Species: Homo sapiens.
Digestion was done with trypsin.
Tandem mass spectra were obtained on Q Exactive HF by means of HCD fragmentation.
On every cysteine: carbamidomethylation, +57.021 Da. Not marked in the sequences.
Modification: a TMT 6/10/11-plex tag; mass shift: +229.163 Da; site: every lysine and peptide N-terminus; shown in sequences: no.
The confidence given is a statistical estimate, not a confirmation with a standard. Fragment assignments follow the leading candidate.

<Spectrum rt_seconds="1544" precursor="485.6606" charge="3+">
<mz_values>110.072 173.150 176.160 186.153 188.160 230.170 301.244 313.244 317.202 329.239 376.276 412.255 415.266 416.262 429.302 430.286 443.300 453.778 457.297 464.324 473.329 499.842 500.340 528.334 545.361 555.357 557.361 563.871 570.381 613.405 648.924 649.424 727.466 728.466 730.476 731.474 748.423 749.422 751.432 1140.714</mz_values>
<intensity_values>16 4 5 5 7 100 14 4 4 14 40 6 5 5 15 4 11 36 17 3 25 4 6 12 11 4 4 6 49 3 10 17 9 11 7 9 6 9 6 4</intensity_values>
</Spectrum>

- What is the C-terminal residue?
  Lysine [K].

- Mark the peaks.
  376.276 y1+, 473.329 y2+, 570.381 y3+, 464.324 y4++, 499.842 y5++, 563.871 y6++, 329.239 b1+, 457.297 b2+, 528.334 b3+, 443.300 b4++, 555.357 y6-NH3++, 301.244 a1+, 429.302 a2+, 500.340 a3+, 557.361 internal-QAK, 230.170 tag ion

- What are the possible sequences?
  VQAKPPK (99%)

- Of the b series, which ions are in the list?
  b1, b2, b3 and b4.

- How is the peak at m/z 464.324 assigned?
  The peak at m/z 464.324 is assigned to y4++, which represents the last 4 residues (KPPK), charge 2+.

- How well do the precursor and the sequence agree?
  theoretical_mz=485.6602; error=+0.7 ppm.